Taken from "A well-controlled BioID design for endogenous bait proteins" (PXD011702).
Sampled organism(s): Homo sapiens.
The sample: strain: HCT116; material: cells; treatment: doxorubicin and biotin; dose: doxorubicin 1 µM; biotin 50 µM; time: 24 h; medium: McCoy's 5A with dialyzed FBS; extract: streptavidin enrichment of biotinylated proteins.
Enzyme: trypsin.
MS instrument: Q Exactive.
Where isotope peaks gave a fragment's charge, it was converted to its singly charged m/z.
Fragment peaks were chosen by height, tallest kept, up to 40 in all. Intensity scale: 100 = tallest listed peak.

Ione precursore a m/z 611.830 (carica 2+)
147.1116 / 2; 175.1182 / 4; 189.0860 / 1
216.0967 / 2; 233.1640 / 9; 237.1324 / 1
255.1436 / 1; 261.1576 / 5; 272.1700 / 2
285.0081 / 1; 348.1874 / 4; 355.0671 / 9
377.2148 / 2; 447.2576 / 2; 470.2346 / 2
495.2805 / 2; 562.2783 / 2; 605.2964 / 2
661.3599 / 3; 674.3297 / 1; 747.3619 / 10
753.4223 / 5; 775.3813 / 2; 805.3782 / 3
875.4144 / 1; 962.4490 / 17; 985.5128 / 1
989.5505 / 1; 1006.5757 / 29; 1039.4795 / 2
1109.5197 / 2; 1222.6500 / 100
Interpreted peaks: [(175.12, "y1 +R"), (272.17, "y2 +P"), (753.42, "y7"), (377.21, "y7++"), (1006.58, "y9 +PR"), (470.23, "b4"), (255.14, "y2-NH3"), (989.55, "y9-NH3"), (495.28, "y9-NH3++"), (189.09, "a2"), (1222.65, "parent")]
First choice: SEPRPPISSPR, 90%
PTMs: none
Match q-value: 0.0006
Protein's organism: Homo sapiens
Measured neutral mass: 1221.645 Da
Order not shown by the fragments: S1-E2, P3-R4, P5-S9